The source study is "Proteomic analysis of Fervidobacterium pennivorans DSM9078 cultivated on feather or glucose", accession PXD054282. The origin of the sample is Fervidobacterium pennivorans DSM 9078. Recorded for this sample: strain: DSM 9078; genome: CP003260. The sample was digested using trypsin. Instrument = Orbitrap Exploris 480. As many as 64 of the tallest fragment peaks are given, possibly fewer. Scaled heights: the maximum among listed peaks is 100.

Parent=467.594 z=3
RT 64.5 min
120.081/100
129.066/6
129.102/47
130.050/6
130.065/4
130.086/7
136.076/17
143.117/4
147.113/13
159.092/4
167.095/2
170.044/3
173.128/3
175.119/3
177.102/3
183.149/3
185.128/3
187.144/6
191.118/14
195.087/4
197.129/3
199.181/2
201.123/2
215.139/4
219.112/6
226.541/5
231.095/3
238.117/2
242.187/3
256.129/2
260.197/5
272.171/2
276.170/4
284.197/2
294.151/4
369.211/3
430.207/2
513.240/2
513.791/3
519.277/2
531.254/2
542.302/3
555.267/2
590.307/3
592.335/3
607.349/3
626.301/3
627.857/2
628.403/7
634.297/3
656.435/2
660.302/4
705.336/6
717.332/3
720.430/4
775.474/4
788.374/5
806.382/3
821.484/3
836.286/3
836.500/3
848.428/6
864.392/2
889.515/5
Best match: FAVGHNFPSALLK (prob. 99%)
Modified residues: none
Monoisotopic mass: 1399.7612 Da
Backbone bonds with an ion: 9 of 12
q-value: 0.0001
Protein match: Uncharacterized protein (Ferpe_1542, H9UDL6)
Species: Fervidobacterium pennivorans
Residues whose order the peaks leave open: F1-A2, P8-A10
Matched peaks:
120.08,immonium F
129.10,y1-H2O
130.09,y1-NH3
147.11,y1
185.13,internal AL
187.14,y3++
191.12,a2
195.09,internal GH
219.11,b2
238.12,internal PSA-H2O
242.19,y2-H2O
256.13,internal PSA
260.20,y2
369.21,internal PSAL
513.79,y9++
542.30,y10++
626.30,b6
628.40,y6
775.47,y7
889.52,y8